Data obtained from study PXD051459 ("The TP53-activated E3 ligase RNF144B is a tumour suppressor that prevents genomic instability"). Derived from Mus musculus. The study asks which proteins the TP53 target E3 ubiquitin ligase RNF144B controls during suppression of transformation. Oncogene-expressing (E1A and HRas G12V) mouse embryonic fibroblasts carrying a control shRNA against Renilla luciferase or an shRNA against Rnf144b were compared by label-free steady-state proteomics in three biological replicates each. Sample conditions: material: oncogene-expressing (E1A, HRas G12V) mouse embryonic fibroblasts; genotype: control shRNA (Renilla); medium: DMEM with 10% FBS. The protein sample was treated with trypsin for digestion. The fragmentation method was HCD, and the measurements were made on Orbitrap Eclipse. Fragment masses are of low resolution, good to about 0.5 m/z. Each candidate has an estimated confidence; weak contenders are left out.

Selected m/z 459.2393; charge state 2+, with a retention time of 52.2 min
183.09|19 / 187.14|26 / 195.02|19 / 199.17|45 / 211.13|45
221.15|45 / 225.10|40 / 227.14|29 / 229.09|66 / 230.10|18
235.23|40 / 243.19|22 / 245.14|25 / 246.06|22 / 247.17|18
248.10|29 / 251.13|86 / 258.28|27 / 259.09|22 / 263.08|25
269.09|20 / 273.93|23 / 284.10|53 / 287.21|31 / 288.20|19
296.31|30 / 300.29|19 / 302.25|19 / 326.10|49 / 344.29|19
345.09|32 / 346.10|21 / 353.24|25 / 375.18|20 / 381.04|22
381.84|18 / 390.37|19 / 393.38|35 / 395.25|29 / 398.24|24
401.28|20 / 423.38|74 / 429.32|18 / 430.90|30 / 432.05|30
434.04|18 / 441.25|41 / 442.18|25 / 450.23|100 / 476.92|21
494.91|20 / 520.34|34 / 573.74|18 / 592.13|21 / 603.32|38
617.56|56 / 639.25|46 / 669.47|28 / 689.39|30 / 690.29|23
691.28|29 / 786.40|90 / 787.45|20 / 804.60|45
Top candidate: GNEPPPPPL, 99%
Chemical formula: C42H64N10O13; Mass error: -1.5 ppm; Share of listed intensity explained: 32%; Cleavages seen: 6 of 8; Protein: E3 ubiquitin-protein ligase KCMF1 (Kcmf1, Q80UY2); Residues: 373-381; Organism: Mus musculus; Neutral mass: 916.464 Da; Residues the ladder does not order: G1-E3
Explained peaks:
229.09	y_2
326.10	y_3
423.38	y_4
520.34	y_5
617.56	y_6
398.24	b_4
592.13	b_6
689.39	b_7
786.40	b_8
211.13	y_2-H2O
284.10	b_3-NH3
450.23	precursor-H2O++
787.45	b_8 M+1